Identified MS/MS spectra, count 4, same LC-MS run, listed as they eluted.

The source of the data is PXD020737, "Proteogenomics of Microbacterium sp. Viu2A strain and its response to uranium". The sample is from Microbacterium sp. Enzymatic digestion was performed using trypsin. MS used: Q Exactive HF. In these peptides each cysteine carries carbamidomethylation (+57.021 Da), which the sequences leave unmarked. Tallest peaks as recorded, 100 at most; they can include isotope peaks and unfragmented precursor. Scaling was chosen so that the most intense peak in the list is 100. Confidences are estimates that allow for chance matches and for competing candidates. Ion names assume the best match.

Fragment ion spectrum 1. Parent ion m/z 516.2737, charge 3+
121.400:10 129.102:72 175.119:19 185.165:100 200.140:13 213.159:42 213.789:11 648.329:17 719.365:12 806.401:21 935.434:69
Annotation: 175.119 -> y1, 185.165 -> a2, 200.140 -> internal-AK, 213.159 -> b2, 648.329 -> y6, 719.365 -> y7, 806.401 -> y8, 935.434 -> y9
Peptide matches:
1. IVAEAKESATTEAAR: fairly high, 90%
Modified residues: none
Precursor mass error: -0.4 ppm
Intensity explained: 76%
Cleavages seen: 6 of 14

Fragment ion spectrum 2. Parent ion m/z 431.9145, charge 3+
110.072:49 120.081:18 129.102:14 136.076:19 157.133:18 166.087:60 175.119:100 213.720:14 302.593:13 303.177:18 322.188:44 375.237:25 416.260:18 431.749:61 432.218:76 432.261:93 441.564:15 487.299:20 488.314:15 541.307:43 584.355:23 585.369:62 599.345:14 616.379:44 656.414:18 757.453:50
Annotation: 110.072 -> immonium H, 157.133 -> a2, 175.119 -> y1, 488.314 -> y4, 585.369 -> y5, 656.414 -> y6, 757.453 -> y7
Peptide matches:
1. LAQSHTAPVTLR: fairly high, 90%
Modified residues: none
Precursor mass error: +1.2 ppm
Intensity explained: 33%
Cleavages seen: 5 of 11

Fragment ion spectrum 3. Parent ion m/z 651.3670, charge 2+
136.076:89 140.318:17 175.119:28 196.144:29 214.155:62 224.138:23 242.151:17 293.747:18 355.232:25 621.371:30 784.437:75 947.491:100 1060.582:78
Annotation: 136.076 -> immonium Y, 175.119 -> y1, 214.155 -> a2, 224.138 -> b2-18, 242.151 -> b2, 355.232 -> b3, 621.371 -> y5, 784.437 -> y6, 947.491 -> y7, 1060.582 -> y8
Peptide matches:
1. QLLYYYGLLR: high, 99%
Modified residues: none
Precursor mass error: +1.1 ppm
Intensity explained: 89%
Cleavages seen: 5 of 9

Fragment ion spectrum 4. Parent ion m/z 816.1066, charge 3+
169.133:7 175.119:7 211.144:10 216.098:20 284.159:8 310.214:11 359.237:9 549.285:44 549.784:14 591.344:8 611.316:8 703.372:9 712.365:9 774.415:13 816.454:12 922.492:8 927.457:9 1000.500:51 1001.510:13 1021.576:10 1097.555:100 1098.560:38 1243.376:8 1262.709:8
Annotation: 175.119 -> y1, 211.144 -> internal-PL, 216.098 -> b2, 310.214 -> internal-PVL, 359.237 -> y3, 549.285 -> y11^2+, 549.784 -> y11^2+ isotope, 611.316 -> internal-PVLWD, 703.372 -> y7, 712.365 -> internal-PVLWDT, 774.415 -> y8, 927.457 -> b8, 1000.500 -> y10, 1001.510 -> y10 isotope, 1097.555 -> y11, 1098.560 -> y11 isotope
Peptide matches:
1. SQPVLWDTPLVLPPEASAADALR: fairly high, 90%
Modified residues: none
Precursor mass error: +3.1 ppm
Intensity explained: 84%
Cleavages seen: 8 of 22